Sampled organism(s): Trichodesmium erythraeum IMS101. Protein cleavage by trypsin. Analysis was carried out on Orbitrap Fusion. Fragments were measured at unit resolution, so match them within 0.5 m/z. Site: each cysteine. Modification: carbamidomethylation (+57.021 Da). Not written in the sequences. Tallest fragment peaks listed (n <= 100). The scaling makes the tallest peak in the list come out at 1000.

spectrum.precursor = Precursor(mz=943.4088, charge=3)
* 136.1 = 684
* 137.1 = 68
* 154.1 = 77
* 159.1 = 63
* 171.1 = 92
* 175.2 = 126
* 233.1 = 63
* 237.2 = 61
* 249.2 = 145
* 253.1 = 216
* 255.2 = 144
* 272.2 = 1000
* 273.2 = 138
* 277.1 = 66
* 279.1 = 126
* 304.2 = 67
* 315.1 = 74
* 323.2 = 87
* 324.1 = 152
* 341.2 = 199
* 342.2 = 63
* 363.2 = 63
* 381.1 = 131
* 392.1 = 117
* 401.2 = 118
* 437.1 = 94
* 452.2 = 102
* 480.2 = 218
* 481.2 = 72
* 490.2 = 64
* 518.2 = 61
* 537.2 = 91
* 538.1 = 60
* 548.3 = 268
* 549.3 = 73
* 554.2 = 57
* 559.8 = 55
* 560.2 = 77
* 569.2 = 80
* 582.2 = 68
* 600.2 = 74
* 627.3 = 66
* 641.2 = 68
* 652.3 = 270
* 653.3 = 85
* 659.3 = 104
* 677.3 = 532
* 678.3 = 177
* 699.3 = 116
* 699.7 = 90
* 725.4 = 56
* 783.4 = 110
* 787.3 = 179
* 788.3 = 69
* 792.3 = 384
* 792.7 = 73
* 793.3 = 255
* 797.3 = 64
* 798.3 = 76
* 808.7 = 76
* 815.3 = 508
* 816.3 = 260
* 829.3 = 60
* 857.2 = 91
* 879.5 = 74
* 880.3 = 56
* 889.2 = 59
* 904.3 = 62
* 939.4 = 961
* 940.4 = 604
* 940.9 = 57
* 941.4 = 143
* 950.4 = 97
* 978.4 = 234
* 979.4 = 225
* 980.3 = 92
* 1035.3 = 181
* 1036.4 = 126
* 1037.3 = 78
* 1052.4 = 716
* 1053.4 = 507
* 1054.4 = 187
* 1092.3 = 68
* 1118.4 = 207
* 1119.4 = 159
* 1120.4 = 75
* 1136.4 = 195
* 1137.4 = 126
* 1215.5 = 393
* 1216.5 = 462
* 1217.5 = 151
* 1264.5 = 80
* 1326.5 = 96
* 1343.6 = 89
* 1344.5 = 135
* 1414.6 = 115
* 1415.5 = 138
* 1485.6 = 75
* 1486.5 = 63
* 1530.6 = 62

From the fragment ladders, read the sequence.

The precursor's neutral mass is 2827.205 Da, given m/z 943.4088 and charge 3+.

y series | from C-terminus | start H2O + H+ (19.018):
y1 175.2: +156.2 = R
y2 272.2: +97.0 = P
y3 401.2: +129.0 = E
y4 548.3: +147.1 = F
y5 677.3: +129.0 = E
y6 792.3: +115.0 = D
y7 939.4: +147.1 = F
y8 1052.4: +113.0 = L/I
y9 1215.5: +163.1 = Y
y10 1343.6: +128.1 = K/Q
Last y -> MH+ (whole peptide): 1484.6 = residues left unassigned

The b series is read from the N-terminus and starts from a proton (1.007):
b2 253.1: +252.1 = a gap that fits D + H (order open)
b3 324.1: +71.0 = A
b4 381.1: +57.0 = G
b5 480.2: +99.1 = V
b6 537.2: +57.0 = G
b7 652.3: +115.1 = D
b8 815.3: +163.0 = Y
b9 978.4: +163.1 = Y
b10 1035.3: +56.9 = G
b11 1136.4: +101.1 = T
b 1485.6: +349.2 = a gap that fits W + Y (order open)

Result: [gap 252.1]AGVGDYYGT[gap 349.2](K/Q)YLFDEFEPR, incomplete where a mass is shown. Each L may be isoleucine.

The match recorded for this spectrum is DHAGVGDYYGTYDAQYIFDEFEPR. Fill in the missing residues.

The gap of 252.1 is DH, calculated 252.086.
The gap of 349.2 is YDA, calculated 349.127.
Total: 2827.204 Da calculated, 2827.205 Da from the precursor.

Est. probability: 99%
Identified fragments: 175.2 y1 | 272.2 y2 | 401.2 y3 | 548.3 y4 | 677.3 y5 | 792.3 y6 | 939.4 y7 | 1052.4 y8 | 1215.5 y9 | 1343.6 y10 | 253.1 b2 | 324.1 b3 | 381.1 b4 | 480.2 b5 | 537.2 b6 | 652.3 b7 | 815.3 b8 | 978.4 b9 | 1035.3 b10 | 518.2 b10 2+ | 1136.4 b11 | 569.2 b11 2+ | 1485.6 b14 | 255.2 y2-NH3 | 659.3 y5-H2O | 1326.5 y10-NH3 | 363.2 b4-H2O | 797.3 b8-H2O | 1118.4 b11-H2O | 452.2 a5 | 787.3 a8 | 950.4 a9 | 1414.6 y11 or b13 | 136.1 immonium Y | 481.2 b5 iso1 | 549.3 y4 iso1 | 653.3 b7 iso1 | 678.3 y5 iso1 | 816.3 b8 iso1 | 940.4 y7 iso1 | 1036.4 b10 iso1 | 1053.4 y8 iso1 | 1119.4 b11-H2O iso1 | 1137.4 b11 iso1 | 1486.5 b14 iso1